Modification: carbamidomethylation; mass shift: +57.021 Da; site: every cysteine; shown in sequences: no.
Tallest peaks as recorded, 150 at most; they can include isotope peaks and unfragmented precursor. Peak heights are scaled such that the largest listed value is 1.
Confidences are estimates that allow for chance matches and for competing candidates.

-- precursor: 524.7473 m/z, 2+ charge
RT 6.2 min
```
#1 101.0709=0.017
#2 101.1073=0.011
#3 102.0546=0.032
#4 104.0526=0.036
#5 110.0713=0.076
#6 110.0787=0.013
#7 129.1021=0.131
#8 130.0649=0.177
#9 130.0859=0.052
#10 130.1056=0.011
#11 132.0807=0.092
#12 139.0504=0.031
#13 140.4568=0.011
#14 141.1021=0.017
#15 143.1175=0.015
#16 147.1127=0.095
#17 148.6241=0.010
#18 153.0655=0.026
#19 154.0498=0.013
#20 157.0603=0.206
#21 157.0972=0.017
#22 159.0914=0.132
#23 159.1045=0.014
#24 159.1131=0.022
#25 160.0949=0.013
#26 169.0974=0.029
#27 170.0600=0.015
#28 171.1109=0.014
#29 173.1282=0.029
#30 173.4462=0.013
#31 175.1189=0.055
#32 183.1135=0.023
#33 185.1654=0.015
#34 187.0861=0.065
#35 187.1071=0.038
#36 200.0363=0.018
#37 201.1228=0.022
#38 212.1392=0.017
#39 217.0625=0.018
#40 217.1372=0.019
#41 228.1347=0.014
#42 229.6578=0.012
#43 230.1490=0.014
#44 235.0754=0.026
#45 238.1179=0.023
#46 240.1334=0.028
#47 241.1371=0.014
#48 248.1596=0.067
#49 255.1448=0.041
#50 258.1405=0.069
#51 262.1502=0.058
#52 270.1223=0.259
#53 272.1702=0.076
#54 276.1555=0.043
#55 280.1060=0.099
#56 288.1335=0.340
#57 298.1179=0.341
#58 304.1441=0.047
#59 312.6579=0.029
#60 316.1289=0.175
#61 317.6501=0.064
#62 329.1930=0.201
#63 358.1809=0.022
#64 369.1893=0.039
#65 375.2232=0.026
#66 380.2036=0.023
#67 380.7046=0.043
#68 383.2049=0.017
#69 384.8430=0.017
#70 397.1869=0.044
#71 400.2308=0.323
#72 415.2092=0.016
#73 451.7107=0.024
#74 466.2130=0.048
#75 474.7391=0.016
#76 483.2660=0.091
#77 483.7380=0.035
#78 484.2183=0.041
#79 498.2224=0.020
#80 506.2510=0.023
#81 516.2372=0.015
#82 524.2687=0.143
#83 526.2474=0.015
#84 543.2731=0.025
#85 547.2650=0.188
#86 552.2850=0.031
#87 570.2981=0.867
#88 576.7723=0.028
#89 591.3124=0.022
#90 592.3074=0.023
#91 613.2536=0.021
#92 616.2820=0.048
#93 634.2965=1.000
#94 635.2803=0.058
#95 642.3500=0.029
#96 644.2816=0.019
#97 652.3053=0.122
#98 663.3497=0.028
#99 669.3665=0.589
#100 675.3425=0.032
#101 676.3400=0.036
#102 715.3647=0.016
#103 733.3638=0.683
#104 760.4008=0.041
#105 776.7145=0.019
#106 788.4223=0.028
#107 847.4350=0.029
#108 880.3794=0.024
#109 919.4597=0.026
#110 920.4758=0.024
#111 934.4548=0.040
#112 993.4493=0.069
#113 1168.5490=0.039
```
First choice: EWVSM(+15.99)AGPR [99%]
PTMs: oxidation on M5
Molecular formula: C45H69N13O14S
Calculated mass: 1047.4808 Da
Intensity explained: 62%
Cleavages seen: 7 of 8
Precursor neutral mass: 1047.480 Da
Assignments: a1 = 102.0546; M immonium = 104.0526; W immonium = 159.0914; int VS-CO = 159.1131; W immonium iso1 = 160.0949; int VS-H2O = 169.0974; y1 = 175.1189; int VS = 187.1071; int SM(+15.99)-H2O = 217.0625; int SM(+15.99) = 235.0754; y2-NH3 = 255.1448; y2 = 272.1702; a2 = 288.1335; b2-H2O = 298.1179; b2 = 316.1289; y6²⁺ = 317.6501; y3 = 329.1930; y7-H2O²⁺ = 358.1809; y4-NH3 = 383.2049; b3-H2O = 397.1869; y4 = 400.2308; y8-NH3²⁺ = 451.7107; y5-CH4SO = 483.2660; b4-H2O = 484.2183; precursor-NH3²⁺ = 516.2372; y5 = 547.2650; y6-CH4SO = 570.2981; y6-H2O = 616.2820; y6 = 634.2965; y7-CH4SO = 669.3665; y7 = 733.3638

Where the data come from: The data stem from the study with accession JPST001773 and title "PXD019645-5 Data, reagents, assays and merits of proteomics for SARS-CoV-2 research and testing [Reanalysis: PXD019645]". The enzyme used for digestion was trypsin. Note that the instrument was Orbitrap Fusion Lumos.